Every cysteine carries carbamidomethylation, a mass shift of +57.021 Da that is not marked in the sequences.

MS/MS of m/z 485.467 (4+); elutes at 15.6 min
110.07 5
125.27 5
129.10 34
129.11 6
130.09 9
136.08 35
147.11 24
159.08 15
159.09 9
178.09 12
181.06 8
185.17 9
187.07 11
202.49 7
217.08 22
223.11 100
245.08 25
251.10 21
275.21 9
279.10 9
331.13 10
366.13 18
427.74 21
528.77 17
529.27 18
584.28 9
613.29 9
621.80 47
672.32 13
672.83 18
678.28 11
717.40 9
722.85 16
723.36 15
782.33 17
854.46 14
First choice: SYDETTGESDHQQWKK
Match probability: 99%
Modifications: none
Calculated mass: 1937.8391 Da
Stretches of unproven order: S1-Y2, G7-E8, S9-D10, Q12-W14
Peak annotations:
mz,ion
110.07,imm H
129.10,y1-18
130.09,y1-17
136.08,imm Y
147.11,y1
159.08,int. TG
159.09,imm W
187.07,int. GE
217.08,int. ES
223.11,a2
245.08,int. DE
251.10,b2
275.21,y2
279.10,int. YD
366.13,b3
427.74,y6^2
528.77,y8^2
529.27,y8^2 13C
584.28,y9-18^2
621.80,y10^2
672.32,y11^2
672.83,y11^2 13C
717.40,y5
722.85,y12^2
854.46,y6

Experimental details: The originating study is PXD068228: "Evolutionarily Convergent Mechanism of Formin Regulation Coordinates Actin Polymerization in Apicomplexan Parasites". The specimen is from Toxoplasma gondii ME49. Experimental condition: strain: ME49; extract: in-gel tryptic digest. Protease for the digest: trypsin. Measurements were performed with Orbitrap Eclipse as the instrument.